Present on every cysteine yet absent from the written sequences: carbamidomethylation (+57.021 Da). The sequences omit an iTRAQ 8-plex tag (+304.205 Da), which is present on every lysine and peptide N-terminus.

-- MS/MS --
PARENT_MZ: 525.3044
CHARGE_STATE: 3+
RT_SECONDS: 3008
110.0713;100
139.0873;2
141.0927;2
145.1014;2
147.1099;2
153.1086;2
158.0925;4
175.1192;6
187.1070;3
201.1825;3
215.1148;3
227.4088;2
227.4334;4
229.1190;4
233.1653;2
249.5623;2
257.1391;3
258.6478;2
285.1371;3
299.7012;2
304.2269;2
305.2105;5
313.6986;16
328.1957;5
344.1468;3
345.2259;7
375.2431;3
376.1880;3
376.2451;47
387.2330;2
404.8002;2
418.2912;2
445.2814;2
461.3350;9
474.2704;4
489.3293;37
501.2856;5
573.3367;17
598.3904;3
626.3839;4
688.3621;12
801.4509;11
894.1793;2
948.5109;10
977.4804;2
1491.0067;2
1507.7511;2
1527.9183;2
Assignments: imm. H = 110.0713 | y1-NH3 = 158.0925 | y1 = 175.1192 | y2-NH3 = 215.1148 | LD internal = 229.1190 | whole tag = 305.2105 | b3++ = 313.6986 | y3-NH3 = 328.1957 | DVE internal = 344.1468 | y3 = 345.2259 | FLD internal = 376.1880 | b1 = 376.2451 | b4++ = 387.2330 | a2 = 461.3350 | y4 = 474.2704 | b2 = 489.3293 | b6++ = 501.2856 | y5 = 573.3367 | a3 = 598.3904 | b3 = 626.3839 | y6 = 688.3621 | y7 = 801.4509 | y8 = 948.5109
Candidates:
- AIHFLDVELGR: 99%
Mods: only the fixed ones; Formula: C65[13C]7H116N19[15N]O19; Theoretical neutral mass: 1572.8931 Da; Share of listed intensity explained: 84%; Cleavages seen: 9 of 10; Protein match: WD repeat-containing protein 55 (WDR55, A0A452F6X8); Residues: 107-117; Neutral mass: 1572.891 Da; Order not shown by the fragments: L9-G10

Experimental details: The sample was taken from Capra hircus. Experimental condition: strain: Anhui white goat; material: ovary; itraq mix: prepubertal and pubertal ovaries. Cleavage enzyme: trypsin. Data acquired on Q Exactive HF.